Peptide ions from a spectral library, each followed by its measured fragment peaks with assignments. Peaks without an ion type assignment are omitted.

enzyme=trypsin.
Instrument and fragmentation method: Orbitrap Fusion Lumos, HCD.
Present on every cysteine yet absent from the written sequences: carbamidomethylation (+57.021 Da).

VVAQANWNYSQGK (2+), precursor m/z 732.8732
101.071   49 (immonium Q)
129.103   152 (y1-H2O)
136.077   91 (immonium Y)
147.114   78 (y1)
159.092   75 (immonium W)
171.151   999 (a2)
199.146   711 (b2)
204.136   294 (y2)
270.183   138 (b3)
271.142   100 (internal AQA)
299.174   105 (internal VAQ)
314.147   73 (internal QAN)
314.186   74 (y3-H2O)
315.169   122 (y3-NH3)
332.196   181 (y3)
370.212   88 (internal VAQA)
419.229   443 (y4)
469.280   50 (b5)
582.294   287 (y5)
589.779   98 (y10-NH3++)
679.316   87 (y6-NH3)
696.339   313 (y6)
882.413   146 (y7)
996.459   173 (y8)
1067.483   198 (y9)
1266.590   55 (y11)
Est. probability: 99%

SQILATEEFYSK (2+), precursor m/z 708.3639
120.082   32 (immonium F)
129.104   77 (y1-H2O)
136.077   43 (immonium Y)
147.114   59 (y1)
188.105   33 (a2)
198.090   26 (b2-H2O)
199.073   71 (b2-NH3)
216.100   999 (b2)
234.147   83 (y2)
312.158   45 (b3-NH3)
329.185   268 (b3)
360.143   53 (internal TEE)
397.210   166 (y3)
507.215   33 (internal TEEF)
544.280   176 (y4)
655.313   27 (y5-H2O)
673.326   136 (y5)
802.369   89 (y6)
903.419   209 (y7)
956.443   51 (y8-H2O)
974.455   406 (y8)
1069.526   43 (y9-H2O)
1087.542   364 (y9)
1200.627   203 (y10)
Est. probability: 99%

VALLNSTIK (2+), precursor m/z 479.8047
129.103   111 (y1-H2O)
130.087   70 (y1-NH3)
143.119   648 (a2)
147.114   141 (y1)
157.135   102 (internal AL-CO)
171.114   564 (b2)
185.130   68 (internal AL)
187.145   28 (internal TI-CO)
199.182   157 (internal LL-CO)
202.085   46 (internal NS)
215.140   29 (internal TI)
227.178   71 (internal LL)
228.137   89 (internal LN)
260.200   106 (y2)
284.199   98 (b3)
315.168   35 (internal LNS)
341.225   57 (internal LLN)
361.248   91 (y3)
394.751   30 (y7++)
412.259   34 (internal ALLN)
416.218   47 (internal LNST)
448.281   145 (y4)
544.308   29 (y5-H2O)
545.300   70 (y5-NH3)
562.325   547 (y5)
657.401   26 (y6-H2O)
658.379   32 (y6-NH3)
675.410   780 (y6)
770.487   50 (y7-H2O)
771.463   24 (y7-NH3)
788.494   999 (y7)
841.514   29 (y8-H2O)
859.534   684 (y8)
Est. probability: 99%

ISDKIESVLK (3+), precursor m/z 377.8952
102.055   71 (immonium E)
129.103   999 (y1-H2O)
130.088   344 (y1-NH3)
147.114   486 (y1)
173.129   282 (a2)
183.114   158 (b2-H2O)
201.124   196 (b2)
215.140   122 (y4-NH3++)
260.199   285 (y2)
316.151   116 (b3)
408.769   126 (y7++)
426.240   95 (b4-H2O)
444.250   175 (b4)
446.305   149 (y4)
557.336   117 (b5)
575.343   333 (y5)
688.430   273 (y6)
816.525   87 (y7)
Est. probability: 99%